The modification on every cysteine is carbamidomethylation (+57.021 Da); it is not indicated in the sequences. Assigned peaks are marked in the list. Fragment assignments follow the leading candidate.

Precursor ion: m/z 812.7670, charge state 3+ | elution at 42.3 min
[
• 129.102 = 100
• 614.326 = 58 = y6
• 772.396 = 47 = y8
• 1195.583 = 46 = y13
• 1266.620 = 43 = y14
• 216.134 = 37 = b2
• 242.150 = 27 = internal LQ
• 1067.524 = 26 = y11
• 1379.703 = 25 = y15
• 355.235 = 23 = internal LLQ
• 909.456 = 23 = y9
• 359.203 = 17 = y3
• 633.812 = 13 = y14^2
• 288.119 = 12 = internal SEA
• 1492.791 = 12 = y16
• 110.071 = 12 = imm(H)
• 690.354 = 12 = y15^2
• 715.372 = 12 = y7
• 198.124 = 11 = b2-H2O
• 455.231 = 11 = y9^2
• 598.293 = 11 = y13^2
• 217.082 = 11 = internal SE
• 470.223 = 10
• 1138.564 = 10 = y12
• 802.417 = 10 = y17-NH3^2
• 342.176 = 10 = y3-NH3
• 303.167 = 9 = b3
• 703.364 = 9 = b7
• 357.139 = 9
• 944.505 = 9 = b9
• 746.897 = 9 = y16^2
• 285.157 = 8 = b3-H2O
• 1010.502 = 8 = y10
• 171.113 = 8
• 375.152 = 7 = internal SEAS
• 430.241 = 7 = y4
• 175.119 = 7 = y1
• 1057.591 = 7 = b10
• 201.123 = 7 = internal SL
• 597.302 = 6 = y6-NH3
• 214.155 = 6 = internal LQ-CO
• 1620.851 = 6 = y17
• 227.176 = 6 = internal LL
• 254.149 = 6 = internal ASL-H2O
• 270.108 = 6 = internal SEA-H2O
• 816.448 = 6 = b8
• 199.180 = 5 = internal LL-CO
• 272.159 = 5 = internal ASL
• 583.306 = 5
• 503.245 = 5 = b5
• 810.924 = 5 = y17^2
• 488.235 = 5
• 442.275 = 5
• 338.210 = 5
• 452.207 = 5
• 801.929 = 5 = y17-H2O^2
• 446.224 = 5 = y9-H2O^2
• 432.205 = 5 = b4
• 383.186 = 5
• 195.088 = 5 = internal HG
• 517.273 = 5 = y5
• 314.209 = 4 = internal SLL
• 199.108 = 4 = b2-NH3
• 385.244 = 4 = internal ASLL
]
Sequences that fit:
#1 SKSEASLLQLLAGAGTHGTPSAPSR: 99%
Elemental formula: C103H174N32O36
Theoretical neutral mass: 2435.2769 Da
Precursor mass error: +1.0 ppm
Share of listed intensity explained: 82%
Observed mass: 2435.279 Da

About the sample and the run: Conditions of this sample: run type: standard. Ions fragmented via HCD. Source: synthetic peptides.